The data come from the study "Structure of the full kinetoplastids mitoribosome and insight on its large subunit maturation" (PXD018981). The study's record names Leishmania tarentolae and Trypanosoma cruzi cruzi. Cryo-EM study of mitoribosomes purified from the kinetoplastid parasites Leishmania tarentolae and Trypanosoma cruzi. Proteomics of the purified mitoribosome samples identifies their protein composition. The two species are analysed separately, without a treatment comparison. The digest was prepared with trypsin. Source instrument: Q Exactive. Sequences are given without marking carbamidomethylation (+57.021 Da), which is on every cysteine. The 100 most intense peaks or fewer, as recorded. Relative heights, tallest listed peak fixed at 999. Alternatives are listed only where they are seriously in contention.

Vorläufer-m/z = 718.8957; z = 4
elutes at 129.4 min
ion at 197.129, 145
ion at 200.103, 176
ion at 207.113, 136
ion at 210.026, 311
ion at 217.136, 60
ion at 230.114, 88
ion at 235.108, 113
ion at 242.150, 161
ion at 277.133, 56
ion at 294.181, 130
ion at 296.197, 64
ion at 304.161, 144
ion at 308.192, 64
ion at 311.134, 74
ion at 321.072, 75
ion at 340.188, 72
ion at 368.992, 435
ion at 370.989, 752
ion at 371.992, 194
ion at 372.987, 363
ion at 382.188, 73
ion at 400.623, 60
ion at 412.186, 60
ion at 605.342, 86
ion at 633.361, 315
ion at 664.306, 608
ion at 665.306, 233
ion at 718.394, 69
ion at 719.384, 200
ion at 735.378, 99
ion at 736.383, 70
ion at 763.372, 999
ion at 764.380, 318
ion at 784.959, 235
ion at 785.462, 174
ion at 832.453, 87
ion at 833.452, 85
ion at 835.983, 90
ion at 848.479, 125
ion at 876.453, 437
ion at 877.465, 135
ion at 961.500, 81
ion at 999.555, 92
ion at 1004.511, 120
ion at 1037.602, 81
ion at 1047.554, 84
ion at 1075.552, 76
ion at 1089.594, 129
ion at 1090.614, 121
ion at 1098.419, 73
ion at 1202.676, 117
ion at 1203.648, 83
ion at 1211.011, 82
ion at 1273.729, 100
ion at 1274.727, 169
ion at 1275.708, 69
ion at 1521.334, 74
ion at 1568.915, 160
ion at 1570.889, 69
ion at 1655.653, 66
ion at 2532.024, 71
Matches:
  GRYASEVLQAQTPVVALKEAQPELFK (confident, 99%)
Modifications: none | Source protein: Treble clef zinc finger domain-containing protein (LtaPh_1803400, A0A640KEX0) | Organism: Leishmania tarentolae | Stretches of unproven order: G1-E6, Q11-T12, P13-V15, A20-Q21, P22-L24, F25-K26
Ion assignments: internal-PV 197.129, internal-QA 200.103, internal-YA-28 207.113, internal-QT 230.114, internal-YA 235.108, internal-LQ 242.150, y2 294.181, internal-PVV 296.197, internal-PEL 340.188, b7^2 382.188, y5 633.361, b6 664.306, b6+i 665.306, a7 735.378, a7+i 736.383, b7 763.372, b7+i 764.380, y14^2 784.959, y14^2+i 785.462, y7 832.453, y7+i 833.452, b8 876.453, b8+i 877.465, y8 961.500, b9 1004.511, b20-18^2 1047.554, b10 1075.552, y9 1089.594, y10 1202.676, y11 1273.729, y14 1568.915